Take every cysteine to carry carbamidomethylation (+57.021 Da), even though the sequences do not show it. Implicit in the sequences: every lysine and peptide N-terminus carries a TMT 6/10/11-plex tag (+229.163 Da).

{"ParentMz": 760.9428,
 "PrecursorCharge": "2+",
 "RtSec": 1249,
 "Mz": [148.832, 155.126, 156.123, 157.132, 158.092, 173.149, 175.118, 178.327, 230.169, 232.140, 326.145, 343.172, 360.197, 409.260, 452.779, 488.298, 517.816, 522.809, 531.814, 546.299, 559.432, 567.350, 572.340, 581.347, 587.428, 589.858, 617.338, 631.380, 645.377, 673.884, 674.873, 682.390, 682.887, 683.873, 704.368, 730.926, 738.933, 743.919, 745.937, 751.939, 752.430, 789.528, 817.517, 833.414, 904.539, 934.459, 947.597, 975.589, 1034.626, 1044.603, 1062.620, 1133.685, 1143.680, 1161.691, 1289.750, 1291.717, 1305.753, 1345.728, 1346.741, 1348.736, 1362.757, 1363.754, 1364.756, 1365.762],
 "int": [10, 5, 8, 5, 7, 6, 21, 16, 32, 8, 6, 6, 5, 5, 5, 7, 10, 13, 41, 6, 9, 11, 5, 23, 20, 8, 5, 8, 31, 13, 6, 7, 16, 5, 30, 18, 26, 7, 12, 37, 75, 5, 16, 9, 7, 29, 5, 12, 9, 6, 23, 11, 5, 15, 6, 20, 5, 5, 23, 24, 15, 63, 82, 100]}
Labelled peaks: 175.118 y1, 232.140 y2, 360.197 y3, 546.299 y5, 617.338 y6, 704.368 y7, 833.414 y8, 934.459 y9, 587.428 b1, 817.517 b3, 975.589 b5, 488.298 b5++, 1062.620 b6, 531.814 b6++, 1161.691 b7, 581.347 b7++, 1289.750 b8, 645.377 b8++, 673.884 b9++, 158.092 y1-NH3, 343.172 y3-NH3, 1044.603 b6-H2O, 522.809 b6-H2O++, 1143.680 b7-H2O, 572.340 b7-H2O++, 559.432 a1, 789.528 a3, 947.597 a5, 1034.626 a6, 1133.685 a7, 751.939 parent-H2O++, 752.430 parent-NH3++, 230.169 cleaved tag
Best match: KTESASVQGR
Match confidence: 0.99
Modified residues: only the fixed ones
Elemental formula: C58[13C]8H115N17[15N]2O21
Monoisotopic mass: 1519.8724 Da
Precursor mass error: -0.9 ppm
Matched intensity: 50%
Cleavages seen: 9 of 9
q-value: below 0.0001
Protein's organism: Homo sapiens
Neutral mass: 1519.871 Da
Stretches of unproven order: none

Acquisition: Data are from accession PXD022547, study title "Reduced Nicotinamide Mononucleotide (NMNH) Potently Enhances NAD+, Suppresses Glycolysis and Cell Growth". Source organism: Homo sapiens. Recorded for this sample: material: cultured cells. The protease here was trypsin. Fragmentation by HCD; spectra measured on Orbitrap Fusion Lumos.